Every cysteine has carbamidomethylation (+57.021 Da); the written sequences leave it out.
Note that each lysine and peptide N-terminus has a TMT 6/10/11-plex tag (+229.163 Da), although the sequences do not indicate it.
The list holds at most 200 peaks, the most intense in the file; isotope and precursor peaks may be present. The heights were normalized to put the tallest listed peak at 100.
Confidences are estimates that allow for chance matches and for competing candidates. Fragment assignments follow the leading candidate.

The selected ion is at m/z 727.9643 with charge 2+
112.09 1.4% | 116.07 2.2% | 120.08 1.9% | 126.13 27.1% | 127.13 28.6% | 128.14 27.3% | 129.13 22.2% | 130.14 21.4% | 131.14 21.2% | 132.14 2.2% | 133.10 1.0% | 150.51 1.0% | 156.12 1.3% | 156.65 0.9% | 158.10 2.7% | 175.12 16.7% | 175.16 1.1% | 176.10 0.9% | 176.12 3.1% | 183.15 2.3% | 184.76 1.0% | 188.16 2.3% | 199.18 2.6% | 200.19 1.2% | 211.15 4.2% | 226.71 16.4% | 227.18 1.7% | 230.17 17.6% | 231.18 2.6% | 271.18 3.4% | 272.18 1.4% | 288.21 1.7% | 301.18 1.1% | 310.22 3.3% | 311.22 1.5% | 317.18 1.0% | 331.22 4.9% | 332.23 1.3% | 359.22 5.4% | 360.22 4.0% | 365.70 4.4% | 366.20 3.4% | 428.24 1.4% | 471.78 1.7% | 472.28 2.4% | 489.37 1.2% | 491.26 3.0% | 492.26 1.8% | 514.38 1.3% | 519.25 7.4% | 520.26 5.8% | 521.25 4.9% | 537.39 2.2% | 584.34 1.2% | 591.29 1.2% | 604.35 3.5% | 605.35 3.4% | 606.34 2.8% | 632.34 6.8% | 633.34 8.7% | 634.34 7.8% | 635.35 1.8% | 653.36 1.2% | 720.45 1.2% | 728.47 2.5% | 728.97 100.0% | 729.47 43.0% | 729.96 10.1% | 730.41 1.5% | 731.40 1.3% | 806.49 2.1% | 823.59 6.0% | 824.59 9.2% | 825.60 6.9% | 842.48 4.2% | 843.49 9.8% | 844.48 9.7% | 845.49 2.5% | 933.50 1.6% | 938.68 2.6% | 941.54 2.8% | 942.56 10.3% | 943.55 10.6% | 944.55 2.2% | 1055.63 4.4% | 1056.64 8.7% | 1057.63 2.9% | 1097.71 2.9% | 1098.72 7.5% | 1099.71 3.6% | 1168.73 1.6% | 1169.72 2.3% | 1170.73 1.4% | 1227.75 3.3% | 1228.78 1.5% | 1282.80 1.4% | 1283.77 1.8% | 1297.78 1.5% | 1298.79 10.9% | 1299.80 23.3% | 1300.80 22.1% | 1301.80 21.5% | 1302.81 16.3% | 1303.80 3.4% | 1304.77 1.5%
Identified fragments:
175.12 y(1)
288.21 y(2)
514.38 y(4)
823.59 y(7)
359.22 b(1)
519.25 b(2)
632.34 b(3)
842.48 b(5)
941.54 b(6)
158.10 y(1)-17
271.18 y(2)-17
331.22 a(1)
491.26 a(2)
604.35 a(3)
310.22 internal PLV
112.09 R-17 immonium
230.17 intact tag
126.13 reporter
127.13 reporter
128.14 reporter
129.13 reporter
130.14 reporter
131.14 reporter
132.14 reporter+i
176.12 y(1)+i
231.18 intact tag+i
272.18 y(2)-17+i
311.22 internal PLV+i
332.23 a(1)+i
492.26 a(2)+i
Sequences that fit:
  ECLPLVLIIR (99%)
Bond coverage: 7 of 9
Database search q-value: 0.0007
Neutral mass: 1453.914 Da
Order taken from the database: P4-L5

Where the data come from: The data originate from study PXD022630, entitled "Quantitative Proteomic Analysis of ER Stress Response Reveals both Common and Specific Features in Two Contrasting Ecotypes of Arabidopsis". The sample is from Arabidopsis thaliana. Whole 9-day-old seedlings treated 12 h with 5 µg/mL tunicamycin or untreated; urea lysis, TCA precipitation, trypsin digestion, TMT labelling, high-pH reverse-phase fractionation, nanoLC-MS/MS on Q Exactive Plus. Conditions of this sample: material: whole seedlings. The proteins were cleaved with trypsin. Fragmented by HCD.